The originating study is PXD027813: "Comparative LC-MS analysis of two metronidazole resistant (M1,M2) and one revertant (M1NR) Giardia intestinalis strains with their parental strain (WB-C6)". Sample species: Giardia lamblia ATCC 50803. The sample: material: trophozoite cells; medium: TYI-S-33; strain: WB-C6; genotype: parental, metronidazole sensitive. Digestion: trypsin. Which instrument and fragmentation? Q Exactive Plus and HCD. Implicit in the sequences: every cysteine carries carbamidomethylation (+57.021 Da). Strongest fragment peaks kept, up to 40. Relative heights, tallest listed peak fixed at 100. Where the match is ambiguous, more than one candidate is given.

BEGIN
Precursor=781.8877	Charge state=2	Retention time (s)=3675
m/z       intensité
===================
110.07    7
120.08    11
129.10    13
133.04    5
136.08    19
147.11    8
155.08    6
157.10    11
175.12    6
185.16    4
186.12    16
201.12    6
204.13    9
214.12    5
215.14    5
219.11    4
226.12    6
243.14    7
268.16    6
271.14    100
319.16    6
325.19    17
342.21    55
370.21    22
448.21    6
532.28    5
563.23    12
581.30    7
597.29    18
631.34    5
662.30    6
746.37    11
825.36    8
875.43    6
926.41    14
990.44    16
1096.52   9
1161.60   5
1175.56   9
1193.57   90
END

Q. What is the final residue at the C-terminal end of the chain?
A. It is lysine (K).

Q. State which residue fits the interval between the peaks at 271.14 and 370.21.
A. Spacing 99.07 -> valine (V), residue mass 99.07.

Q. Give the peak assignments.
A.
y1: 147.11
y2: 204.13
y3: 319.16
y4: 448.21
y5: 563.23
y6: 662.30
y7: 825.36
y8: 926.41
y10: 1096.52
y11: 1193.57
y11^2: 597.29
b2: 157.10
b3: 271.14
b4: 370.21
y2-H2O: 186.12
y11-H2O: 1175.56
a2: 129.10
a3: 243.14
a4: 342.21
internal-PG: 155.08
internal-NV: 214.12
internal-IT: 215.14
internal-PGI: 268.16
internal-PGITYV: 631.34
immonium Y: 136.08

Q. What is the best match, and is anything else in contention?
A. VGNVPGITYVDEN[+0.9840]GK (confidence 0.99)

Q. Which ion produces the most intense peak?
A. The annotation at m/z 271.14 is b3, which stands for the first 3 residues (VGN), charge 1+.